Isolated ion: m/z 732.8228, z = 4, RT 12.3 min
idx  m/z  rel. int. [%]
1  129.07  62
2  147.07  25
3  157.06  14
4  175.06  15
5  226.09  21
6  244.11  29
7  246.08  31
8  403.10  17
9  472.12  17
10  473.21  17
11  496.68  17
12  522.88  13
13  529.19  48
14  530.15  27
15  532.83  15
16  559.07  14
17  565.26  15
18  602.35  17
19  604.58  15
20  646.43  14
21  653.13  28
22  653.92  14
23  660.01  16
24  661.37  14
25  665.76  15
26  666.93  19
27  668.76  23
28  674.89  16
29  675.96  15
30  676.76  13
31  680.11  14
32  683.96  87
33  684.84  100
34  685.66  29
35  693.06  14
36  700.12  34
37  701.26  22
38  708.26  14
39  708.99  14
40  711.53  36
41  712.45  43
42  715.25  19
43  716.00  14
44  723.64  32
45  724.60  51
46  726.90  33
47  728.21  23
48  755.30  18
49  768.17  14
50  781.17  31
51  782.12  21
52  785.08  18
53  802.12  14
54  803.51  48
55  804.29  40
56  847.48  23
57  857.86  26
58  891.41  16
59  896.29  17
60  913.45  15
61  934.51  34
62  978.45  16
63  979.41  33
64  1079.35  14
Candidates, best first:
1. SSNNSSPQMQSSSPSPASSNHANDPADVK [0.90]
Modifications: none | Chemical formula: C115H182N38O50S | Matched intensity: 26% | Bond coverage: 10 of 28 | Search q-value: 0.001
Fragment ions: {"147.07": "y1 +K", "246.08": "y2 +V", "529.19": "y5 +PAD", "711.53": "y14(2+)", "755.30": "y15(2+) +S", "803.51": "y16(2+) +P", "847.48": "y17(2+) +S", "934.51": "y19(2+) +SS", "175.06": "b2 +SS", "403.10": "b4 +NN", "129.07": "y1-H2O", "157.06": "b2-H2O", "472.12": "b5-H2O", "559.07": "b6-H2O", "802.12": "b8 or b16(2+)"}

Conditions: Species listed for the study: Drosophila melanogaster and Homo sapiens. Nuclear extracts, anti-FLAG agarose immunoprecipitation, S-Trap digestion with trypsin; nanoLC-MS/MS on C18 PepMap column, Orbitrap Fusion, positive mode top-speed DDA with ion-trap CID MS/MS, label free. Sample details: strain: S2. The protein sample was treated with trypsin for digestion. Instrument: Orbitrap Fusion. Fragments were measured at unit resolution, so match them within 0.5 m/z.